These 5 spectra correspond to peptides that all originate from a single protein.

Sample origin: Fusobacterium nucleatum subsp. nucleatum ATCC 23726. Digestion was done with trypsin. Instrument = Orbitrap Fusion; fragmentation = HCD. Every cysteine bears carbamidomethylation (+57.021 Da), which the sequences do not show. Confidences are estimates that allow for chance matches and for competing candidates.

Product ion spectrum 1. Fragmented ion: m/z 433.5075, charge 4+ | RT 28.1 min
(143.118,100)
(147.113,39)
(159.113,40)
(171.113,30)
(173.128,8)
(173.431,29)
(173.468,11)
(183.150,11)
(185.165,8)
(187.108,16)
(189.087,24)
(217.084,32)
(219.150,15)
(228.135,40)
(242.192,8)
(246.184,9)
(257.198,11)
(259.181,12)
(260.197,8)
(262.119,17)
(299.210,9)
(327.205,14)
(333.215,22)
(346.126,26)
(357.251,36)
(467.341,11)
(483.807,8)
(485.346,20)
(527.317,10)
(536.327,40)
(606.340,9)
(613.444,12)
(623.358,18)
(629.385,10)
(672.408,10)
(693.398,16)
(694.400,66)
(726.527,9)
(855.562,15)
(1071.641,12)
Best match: GGIVFSVSEELKKPIK (secure)
What each peak is:
143.12: int. GI-CO
147.11: y1
159.11: int. SV-CO
171.11: int. GI
187.11: int. SV
189.09: int. SE-CO
217.08: int. SE
228.14: b3
257.20: int. KK
260.20: y2
299.21: a4
327.21: b4
346.13: int. SEE
357.25: y3
483.81: y8-H2O++
485.35: y4
527.32: y9-H2O++
536.33: y9++
613.44: y5
629.39: y11++
694.40: y12-NH3++
726.53: y6
855.56: y7
1071.64: y9

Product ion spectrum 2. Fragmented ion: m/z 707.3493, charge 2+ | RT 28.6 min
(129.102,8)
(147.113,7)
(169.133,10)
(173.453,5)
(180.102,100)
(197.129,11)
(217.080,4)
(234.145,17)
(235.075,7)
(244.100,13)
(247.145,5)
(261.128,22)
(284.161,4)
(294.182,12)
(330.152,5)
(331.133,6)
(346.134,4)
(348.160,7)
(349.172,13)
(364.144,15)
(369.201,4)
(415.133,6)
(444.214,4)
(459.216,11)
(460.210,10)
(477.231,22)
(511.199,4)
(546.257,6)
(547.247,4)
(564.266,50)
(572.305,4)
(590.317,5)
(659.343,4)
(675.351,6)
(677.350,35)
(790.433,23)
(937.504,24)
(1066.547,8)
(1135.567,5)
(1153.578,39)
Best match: LM[Oxidation]SEFLLSQDSK (secure)
What each peak is:
129.10: y1-H2O
147.11: y1
197.13: b2-CH4SO
234.15: y2
235.08: int. M[Oxidation]S
261.13: b2
284.16: b3-CH4SO
330.15: b3-H2O
348.16: b3
349.17: y3
444.21: int. LSQD
459.22: y4-H2O
460.21: y4-NH3
477.23: y4
546.26: y5-H2O
564.27: y5
659.34: y6-H2O
675.35: precursor-CH4SO++
677.35: y6
790.43: y7
937.50: y8
1066.55: y9
1135.57: y10-H2O
1153.58: y10

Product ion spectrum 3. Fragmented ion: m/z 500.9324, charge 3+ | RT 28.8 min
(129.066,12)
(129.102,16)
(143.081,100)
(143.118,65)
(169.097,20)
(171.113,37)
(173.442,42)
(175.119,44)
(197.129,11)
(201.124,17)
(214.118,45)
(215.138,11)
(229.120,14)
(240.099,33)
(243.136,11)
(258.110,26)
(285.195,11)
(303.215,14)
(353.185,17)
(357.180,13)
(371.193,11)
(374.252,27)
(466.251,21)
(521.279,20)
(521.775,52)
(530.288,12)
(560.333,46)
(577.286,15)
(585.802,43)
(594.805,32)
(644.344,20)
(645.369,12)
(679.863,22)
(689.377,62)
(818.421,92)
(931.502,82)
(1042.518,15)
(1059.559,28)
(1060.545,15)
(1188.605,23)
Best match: AAAVEQLEEWAKR (secure)
What each peak is:
143.08: b2
143.12: int. AV-CO
171.11: int. AV
175.12: y1
201.12: int. VE-CO
214.12: b3
215.14: int. LE-CO
229.12: int. VE
240.10: int. EQ-H2O
243.14: int. LE
258.11: int. EQ
303.22: y2
353.19: int. EQL-H2O
357.18: int. VEQ
371.19: int. EQL
374.25: y3
466.25: y7++
521.28: y8-H2O++
521.78: y8-NH3++
530.29: y8++
560.33: y4
585.80: y9-H2O++
594.81: y9++
644.34: y10++
679.86: y11++
689.38: y5
818.42: y6
931.50: y7
1042.52: y8-NH3
1059.56: y8
1188.61: y9

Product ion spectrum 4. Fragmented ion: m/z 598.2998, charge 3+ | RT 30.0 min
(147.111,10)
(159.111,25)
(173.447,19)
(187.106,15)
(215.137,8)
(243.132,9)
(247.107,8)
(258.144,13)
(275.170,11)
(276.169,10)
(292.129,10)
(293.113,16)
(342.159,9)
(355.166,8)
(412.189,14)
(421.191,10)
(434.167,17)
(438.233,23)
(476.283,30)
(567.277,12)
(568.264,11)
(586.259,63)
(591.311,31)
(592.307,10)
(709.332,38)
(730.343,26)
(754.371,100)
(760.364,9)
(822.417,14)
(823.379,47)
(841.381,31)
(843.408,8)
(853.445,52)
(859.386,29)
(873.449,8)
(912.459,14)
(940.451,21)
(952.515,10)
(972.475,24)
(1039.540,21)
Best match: GREGADPASVVYDTLSR (secure)
What each peak is:
187.11: int. SV
215.14: int. TL
258.14: int. ASV
342.16: b7++
412.19: b9-H2O++
421.19: b9++
476.28: y4
586.26: b6
591.31: y5
754.37: y6
823.38: b9-H2O
841.38: b9
853.45: y7
912.46: a10
940.45: b10
952.52: y8
1039.54: y9
Likely co-fragmented peptide: FKFGNDILEYEYQK (3+, m/z 598.63): y2 275.17, b2 276.17, y3 438.23, y4 567.28, b6 709.33, y5 730.34, b7 822.42, y6 859.39, y7 972.48

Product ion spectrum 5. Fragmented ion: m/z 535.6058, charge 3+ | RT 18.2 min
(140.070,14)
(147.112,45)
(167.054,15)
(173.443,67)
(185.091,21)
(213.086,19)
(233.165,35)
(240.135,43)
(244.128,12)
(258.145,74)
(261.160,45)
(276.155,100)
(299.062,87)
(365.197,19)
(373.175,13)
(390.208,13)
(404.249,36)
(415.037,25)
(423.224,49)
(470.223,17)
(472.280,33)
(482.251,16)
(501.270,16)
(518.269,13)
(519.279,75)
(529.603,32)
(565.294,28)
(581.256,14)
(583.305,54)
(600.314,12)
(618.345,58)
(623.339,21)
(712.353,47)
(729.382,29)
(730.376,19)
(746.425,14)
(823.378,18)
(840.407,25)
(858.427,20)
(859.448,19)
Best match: ETEKIEEQVDKEK (secure)
What each peak is:
147.11: y1
213.09: b2-H2O
244.13: int. DK
258.15: y2-H2O
276.16: y2
365.20: y6-NH3++
373.18: int. DKE
404.25: y3
470.22: b4-H2O
472.28: int. TEKI
501.27: y4-H2O
519.28: y4
529.60: precursor-H2O+++
583.31: b5-H2O
618.35: y5
623.34: y10++
712.35: b6-H2O
729.38: y6-NH3
858.43: y7-NH3

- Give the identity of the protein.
  Signal recognition particle receptor FtsY (ftsY, D5RCM6).

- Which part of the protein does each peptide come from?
  ETEKIEEQVDKEK (12-24), LMSEFLLSQDSK (113-124), AAAVEQLEEWAKR (173-185), GREGADPASVVYDTLSR (193-209), GGIVFSVSEELKKPIK (293-308).

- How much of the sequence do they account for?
  71 of 333 residues; coverage 21%.